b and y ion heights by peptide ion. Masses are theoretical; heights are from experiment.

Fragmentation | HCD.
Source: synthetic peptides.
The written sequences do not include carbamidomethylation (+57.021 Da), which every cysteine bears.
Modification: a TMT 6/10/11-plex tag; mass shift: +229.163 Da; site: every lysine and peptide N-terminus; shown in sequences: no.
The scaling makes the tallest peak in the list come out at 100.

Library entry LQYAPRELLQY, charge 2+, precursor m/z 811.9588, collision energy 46
182.081|10 [y1]
310.140|2 [y2]
343.254|57 [b1]
471.313|100 [b2]
479.787|13 [b6(2+)]
544.309|5 [b7(2+)]
634.376|93 [b3]
705.413|88 [b4]
802.466|5 [b5]
821.452|2 [y6]
918.504|14 [y7]
989.541|13 [y8]
1152.605|6 [y9]
1280.663|4 [y10]

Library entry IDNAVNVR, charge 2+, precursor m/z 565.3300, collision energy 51
175.119|100 [y1]
274.187|11 [y2]
343.254|21 [b1]
388.230|6 [y3]
458.281|54 [b2]
487.299|3 [y4]
558.336|5 [y5]
572.324|79 [b3]
643.361|45 [b4]
672.379|20 [y6]
742.430|8 [b5]
787.406|4 [y7]
856.473|2 [b6]

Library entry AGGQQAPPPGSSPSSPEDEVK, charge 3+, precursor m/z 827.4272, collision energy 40
301.207|15 [b1]
358.229|12 [b2]
376.276|67 [y1]
415.250|21 [b3]
473.258|4 [y6(2+)]
475.344|21 [y2]
543.309|57 [b4]
604.387|25 [y3]
608.817|3 [y9(2+)]
671.367|100 [b5]
719.414|18 [y4]
742.405|76 [b6]
772.886|5 [y13(2+)]
821.412|13 [y14(2+)]
839.457|7 [b7]
848.456|10 [y5]
945.509|44 [y6]
1032.541|10 [y7]
1033.563|5 [b9]
1119.573|8 [y8]
1216.626|19 [y9]
1303.658|4 [y10]
1447.711|4 [y12]
1544.764|7 [y13]
1641.817|3 [y14]

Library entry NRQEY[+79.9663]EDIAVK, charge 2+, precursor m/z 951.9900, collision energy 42
344.213|18 [b1]
376.276|100 [y1]
475.344|30 [y2]
500.314|25 [b2]
546.381|27 [y3]
565.247|3 [b6(2+)]
622.761|23 [b7(2+)]
628.373|8 [b3]
659.465|30 [y4]
679.303|2 [b8(2+)]
714.822|3 [b9(2+)]
757.415|13 [b4]
774.492|7 [y5]
780.387|1 [y10(2+)]
1244.515|21 [b7]
1275.607|1 [y8]
1357.599|2 [b8]
1428.636|3 [b9]
1527.704|3 [b10]

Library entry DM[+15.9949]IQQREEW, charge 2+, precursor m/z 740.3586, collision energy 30
205.097|24 [y1]
334.140|4 [y2]
345.197|93 [b1]
492.233|15 [b2]
509.271|22 [b6(2+)]
573.792|20 [b7(2+)]
605.317|18 [b3]
619.283|9 [y4]
638.314|100 [b8(2+)]
733.375|47 [b4]
747.342|13 [y5]
861.434|11 [b5]
875.401|15 [y6]
988.485|11 [y7]
1135.520|16 [y8]

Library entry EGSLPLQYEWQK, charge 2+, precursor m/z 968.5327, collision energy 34
359.213|33 [b1]
376.276|53 [y1]
416.234|13 [b2]
503.266|80 [b3]
504.334|34 [y2]
616.350|100 [b4]
660.861|5 [y8(2+)]
690.414|44 [y3]
713.403|7 [b5]
717.403|2 [y9(2+)]
819.456|20 [y4]
826.487|17 [b6]
982.520|24 [y5]
1110.578|11 [y6]
1117.609|10 [b8]
1223.662|5 [y7]
1246.652|18 [b9]
1320.715|57 [y8]
1432.731|5 [b10]
1433.799|6 [y9]
1520.831|2 [y10]
1560.790|4 [b11]
1577.853|6 [y11]

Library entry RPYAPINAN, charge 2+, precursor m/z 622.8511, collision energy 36
133.061|16 [y1]
204.098|9 [y2]
318.141|4 [y3]
359.216|13 [b4(2+)]
386.271|11 [b1]
407.742|58 [b5(2+)]
464.284|29 [b6(2+)]
521.306|100 [b7(2+)]
528.278|6 [y5]
556.824|21 [b8(2+)]
646.387|5 [b3]
717.424|23 [b4]
814.477|7 [b5]
927.561|19 [b6]
1041.604|22 [b7]
1112.641|2 [b8]

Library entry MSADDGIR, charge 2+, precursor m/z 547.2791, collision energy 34
175.119|29 [y1]
345.224|100 [y3]
361.211|10 [b1]
448.243|4 [b2]
460.251|44 [y4]
519.280|4 [b3]
634.307|36 [b4]
646.315|1 [y6]
733.348|6 [y7]
749.334|38 [b5]
806.355|15 [b6]
919.439|6 [b7]

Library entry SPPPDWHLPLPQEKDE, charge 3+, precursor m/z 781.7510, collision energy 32
317.202|10 [b1]
439.227|1 [y5(2+)]
487.753|26 [y6(2+)]
523.766|100 [b7(2+)]
544.295|1 [y7(2+)]
580.309|36 [b8(2+)]
592.822|7 [y8(2+)]
620.345|5 [y3]
628.835|3 [b9(2+)]
649.364|6 [y9(2+)]
685.377|8 [b10(2+)]
717.893|2 [y10(2+)]
723.387|42 [b5]
749.388|4 [y4]
810.933|5 [y11(2+)]
877.446|2 [y5]
909.467|41 [b6]
974.499|40 [y6]
1014.025|4 [y15(2+)]
1046.526|6 [b7]
1087.583|4 [y7]
1159.610|3 [b8]
1184.636|66 [y8]
1297.720|6 [y9]

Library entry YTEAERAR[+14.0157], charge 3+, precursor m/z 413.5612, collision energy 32
189.135|39 [y1]
208.640|30 [y3(2+)]
260.172|21 [y2]
273.161|5 [y4(2+)]
308.680|100 [y5(2+)]
373.201|4 [y6(2+)]
393.234|24 [b1]
423.725|21 [y7(2+)]
490.256|22 [b6(2+)]
494.281|38 [b2]
545.315|4 [y4]
623.324|67 [b3]
694.361|15 [b4]
823.404|9 [b5]

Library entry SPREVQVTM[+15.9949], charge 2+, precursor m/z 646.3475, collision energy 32
166.053|44 [y1]
267.101|50 [y2]
317.202|27 [b1]
350.203|12 [b4(2+)]
366.169|9 [y3]
399.737|10 [b5(2+)]
463.766|76 [b6(2+)]
513.301|58 [b7(2+)]
563.825|100 [b8(2+)]
570.356|9 [b3]
699.399|8 [b4]
798.467|8 [b5]
926.526|35 [b6]
975.493|21 [y8]
1025.594|36 [b7]
1126.642|17 [b8]

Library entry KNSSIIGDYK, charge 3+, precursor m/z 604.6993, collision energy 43
294.218|5 [b1(2+)]
351.239|11 [b2(2+)]
376.276|37 [y1]
394.755|36 [b3(2+)]
438.271|100 [b4(2+)]
494.813|27 [b5(2+)]
539.339|65 [y2]
551.355|8 [b6(2+)]
579.866|3 [b7(2+)]
587.428|7 [b1]
637.379|21 [b8(2+)]
654.366|9 [y3]
701.471|3 [b2]
711.387|37 [y4]
788.503|4 [b3]
824.472|18 [y5]
875.535|13 [b4]
937.556|3 [y6]
988.619|5 [b5]
1024.588|2 [y7]
1101.703|1 [b6]
1111.620|1 [y8]
1225.663|1 [y9]
1273.752|3 [b8]